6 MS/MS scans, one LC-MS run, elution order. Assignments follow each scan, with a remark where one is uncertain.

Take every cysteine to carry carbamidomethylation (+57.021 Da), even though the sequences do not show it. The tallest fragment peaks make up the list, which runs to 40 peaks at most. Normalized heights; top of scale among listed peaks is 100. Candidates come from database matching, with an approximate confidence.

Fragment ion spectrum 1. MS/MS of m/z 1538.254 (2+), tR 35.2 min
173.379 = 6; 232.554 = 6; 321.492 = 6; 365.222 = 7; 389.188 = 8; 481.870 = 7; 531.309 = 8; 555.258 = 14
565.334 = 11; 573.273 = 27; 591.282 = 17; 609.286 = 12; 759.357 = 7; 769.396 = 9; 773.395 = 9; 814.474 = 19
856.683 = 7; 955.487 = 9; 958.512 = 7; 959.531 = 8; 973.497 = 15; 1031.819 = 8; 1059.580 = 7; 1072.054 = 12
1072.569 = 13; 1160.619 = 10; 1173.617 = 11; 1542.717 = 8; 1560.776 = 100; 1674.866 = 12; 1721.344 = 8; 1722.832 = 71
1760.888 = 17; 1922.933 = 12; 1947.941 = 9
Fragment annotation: none made
Shortlist: no reliable match

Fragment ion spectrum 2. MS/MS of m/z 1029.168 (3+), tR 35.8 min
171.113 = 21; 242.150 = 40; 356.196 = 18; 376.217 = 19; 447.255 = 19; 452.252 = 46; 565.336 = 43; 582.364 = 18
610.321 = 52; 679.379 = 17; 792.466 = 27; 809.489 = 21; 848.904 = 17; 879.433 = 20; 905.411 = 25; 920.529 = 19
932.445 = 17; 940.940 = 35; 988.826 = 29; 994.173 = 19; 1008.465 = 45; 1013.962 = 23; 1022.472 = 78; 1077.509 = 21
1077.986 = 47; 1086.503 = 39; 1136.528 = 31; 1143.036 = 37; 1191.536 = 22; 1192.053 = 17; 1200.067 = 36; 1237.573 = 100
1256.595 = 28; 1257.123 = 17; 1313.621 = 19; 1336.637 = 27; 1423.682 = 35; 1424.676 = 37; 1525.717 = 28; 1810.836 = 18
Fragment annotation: none made
Shortlist: not identified

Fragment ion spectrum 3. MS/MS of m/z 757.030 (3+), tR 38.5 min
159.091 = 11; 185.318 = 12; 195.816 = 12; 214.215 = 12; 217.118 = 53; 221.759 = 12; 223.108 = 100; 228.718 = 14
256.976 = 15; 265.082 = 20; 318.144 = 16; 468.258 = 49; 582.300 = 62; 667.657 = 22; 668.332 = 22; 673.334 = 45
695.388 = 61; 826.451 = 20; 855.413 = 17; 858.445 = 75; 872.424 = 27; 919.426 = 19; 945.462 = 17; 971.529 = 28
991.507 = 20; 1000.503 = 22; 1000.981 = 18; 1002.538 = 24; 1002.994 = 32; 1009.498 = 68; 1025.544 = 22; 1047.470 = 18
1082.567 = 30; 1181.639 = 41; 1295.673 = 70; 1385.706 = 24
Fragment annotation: none made
Shortlist: no confident match

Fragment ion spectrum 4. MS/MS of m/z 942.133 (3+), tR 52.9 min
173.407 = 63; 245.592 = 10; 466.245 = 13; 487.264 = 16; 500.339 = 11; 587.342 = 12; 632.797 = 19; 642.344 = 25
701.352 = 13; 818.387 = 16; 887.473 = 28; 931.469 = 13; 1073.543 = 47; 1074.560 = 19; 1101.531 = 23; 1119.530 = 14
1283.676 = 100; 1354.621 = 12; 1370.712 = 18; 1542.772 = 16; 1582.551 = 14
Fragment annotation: none made
Shortlist: not identified

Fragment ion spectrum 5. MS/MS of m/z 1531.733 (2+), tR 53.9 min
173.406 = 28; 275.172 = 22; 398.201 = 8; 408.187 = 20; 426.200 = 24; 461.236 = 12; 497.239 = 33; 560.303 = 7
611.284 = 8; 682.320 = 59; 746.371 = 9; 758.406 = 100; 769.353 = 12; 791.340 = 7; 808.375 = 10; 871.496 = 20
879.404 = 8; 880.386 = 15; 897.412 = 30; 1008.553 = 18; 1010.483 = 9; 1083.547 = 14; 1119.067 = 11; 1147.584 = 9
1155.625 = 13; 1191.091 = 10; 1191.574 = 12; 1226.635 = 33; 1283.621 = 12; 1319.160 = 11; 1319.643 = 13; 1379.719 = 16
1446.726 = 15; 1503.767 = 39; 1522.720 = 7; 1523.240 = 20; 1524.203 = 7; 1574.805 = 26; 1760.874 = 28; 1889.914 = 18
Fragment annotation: none made
Shortlist: none found

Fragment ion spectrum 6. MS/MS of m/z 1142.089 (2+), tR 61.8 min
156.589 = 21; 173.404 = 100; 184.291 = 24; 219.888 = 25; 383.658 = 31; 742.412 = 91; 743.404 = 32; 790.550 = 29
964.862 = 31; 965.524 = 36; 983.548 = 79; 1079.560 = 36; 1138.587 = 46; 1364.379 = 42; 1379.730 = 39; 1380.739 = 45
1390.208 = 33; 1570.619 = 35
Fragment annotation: none made
Shortlist: unassigned

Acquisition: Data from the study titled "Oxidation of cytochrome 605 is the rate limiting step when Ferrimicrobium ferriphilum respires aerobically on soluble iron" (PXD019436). The specimen is from Ferrimicrobium acidiphilum DSM 19497. The study asks which respiratory proteins let the acidophilic actinobacterium Ferrimicrobium acidiphilum oxidise extracellular ferrous iron, combining in situ absorbance kinetics on intact cells with genomic and proteomic analysis. For the proteome, a single cell pellet was digested and fractionated offline into 12 fractions, each analysed by LC-MS/MS. Sample conditions: strain: DSM 19497; material: cells. Digestion: trypsin. Spectra were acquired by HCD fragmentation; the instrument was Orbitrap Fusion.